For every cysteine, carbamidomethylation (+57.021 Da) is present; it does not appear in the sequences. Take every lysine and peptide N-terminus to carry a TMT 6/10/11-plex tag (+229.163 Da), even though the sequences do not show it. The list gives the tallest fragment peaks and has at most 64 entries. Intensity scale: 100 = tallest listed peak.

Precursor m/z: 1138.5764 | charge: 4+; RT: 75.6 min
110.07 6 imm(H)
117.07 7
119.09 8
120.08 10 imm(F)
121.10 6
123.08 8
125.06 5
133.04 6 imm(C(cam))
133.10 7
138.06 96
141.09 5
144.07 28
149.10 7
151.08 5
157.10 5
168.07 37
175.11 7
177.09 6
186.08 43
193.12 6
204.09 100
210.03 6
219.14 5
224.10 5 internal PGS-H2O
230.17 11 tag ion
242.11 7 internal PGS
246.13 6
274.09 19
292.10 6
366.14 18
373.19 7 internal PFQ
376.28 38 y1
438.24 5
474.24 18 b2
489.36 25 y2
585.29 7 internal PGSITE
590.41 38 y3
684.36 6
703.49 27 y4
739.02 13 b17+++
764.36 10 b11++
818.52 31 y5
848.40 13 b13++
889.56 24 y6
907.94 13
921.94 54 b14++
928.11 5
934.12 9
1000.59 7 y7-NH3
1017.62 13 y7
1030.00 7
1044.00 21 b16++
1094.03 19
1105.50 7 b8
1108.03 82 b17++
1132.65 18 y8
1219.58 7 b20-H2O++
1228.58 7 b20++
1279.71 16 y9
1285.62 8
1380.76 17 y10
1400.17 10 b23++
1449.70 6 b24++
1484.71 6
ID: EDGTWGTEHREPAFPFQPGSITEVCITFDQADLTIK [0.99]
Mods: only the fixed ones
Elemental formula: C198[13C]8H310N48[15N]2O64S
Precursor mass error: +6.5 ppm
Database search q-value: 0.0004
Protein match: Galectin-1 (Lgals1, P16045)
Neutral mass: 4550.276 Da
Residues whose order the peaks leave open: E1-D2, G3-E8, H9-E11, P12-A13, P15-F16, P18-S20, I21-E23, C25-I26

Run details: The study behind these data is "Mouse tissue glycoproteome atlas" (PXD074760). The sample was obtained from Mus musculus. This study builds a tissue-resolved N-glycoproteome and proteome atlas of adult male and female C57BL/6N mice across 19 tissues to find sex-linked glycosylation differences. For each tissue, digests from five male and five female mice plus a pooled reference were TMT11plex-labelled, then analysed as HILIC-enriched glycopeptide and unenriched peptide fractions. Experimental condition: strain: C57BL/6N; material: small intestine; extract: glycopeptide enriched (ZIC-HILIC); sex: 5 male and 5 female mice plus pooled reference in one TMT set. Digestion: trypsin. Instrument: Orbitrap Exploris 240, HCD.